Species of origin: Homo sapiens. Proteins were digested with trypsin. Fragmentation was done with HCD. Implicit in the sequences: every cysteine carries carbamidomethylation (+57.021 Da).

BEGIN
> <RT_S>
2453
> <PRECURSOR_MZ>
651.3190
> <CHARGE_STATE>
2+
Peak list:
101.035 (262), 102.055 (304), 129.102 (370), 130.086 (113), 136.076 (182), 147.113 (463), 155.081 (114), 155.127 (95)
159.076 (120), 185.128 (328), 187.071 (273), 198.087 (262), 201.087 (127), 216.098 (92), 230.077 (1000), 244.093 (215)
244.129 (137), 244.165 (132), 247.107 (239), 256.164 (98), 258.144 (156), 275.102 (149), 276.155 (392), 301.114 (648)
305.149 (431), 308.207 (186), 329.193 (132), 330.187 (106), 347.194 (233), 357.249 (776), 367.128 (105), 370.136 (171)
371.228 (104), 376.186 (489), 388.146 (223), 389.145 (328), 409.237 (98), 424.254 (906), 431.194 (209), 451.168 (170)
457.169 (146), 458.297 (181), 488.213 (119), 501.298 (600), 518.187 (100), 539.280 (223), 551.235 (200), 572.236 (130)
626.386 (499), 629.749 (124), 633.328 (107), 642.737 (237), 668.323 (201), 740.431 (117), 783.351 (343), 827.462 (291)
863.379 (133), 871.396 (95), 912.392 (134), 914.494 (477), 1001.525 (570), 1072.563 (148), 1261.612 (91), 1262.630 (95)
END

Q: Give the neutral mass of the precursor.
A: By the relation M = (m/z − 1.00728) × 2, M is 1300.623 Da.

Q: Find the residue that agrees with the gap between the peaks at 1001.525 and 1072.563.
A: Observed 71.038, residue mass 71.037, matched to alanine (A).

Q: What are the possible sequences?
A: [+43.0058]-GEASSSNPATPIK - 99%

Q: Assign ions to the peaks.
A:
b1 101.035
imm E 102.055
y1-H2O 129.102
y1-NH3 130.086
y1 147.113
b2 230.077
b3 301.114
y3 357.249
b4-H2O 370.136
b4 388.146
b5-H2O 457.169
y4 458.297
y6 626.386
y7 740.431
y8 827.462
y9 914.494
y10 1001.525
y11 1072.563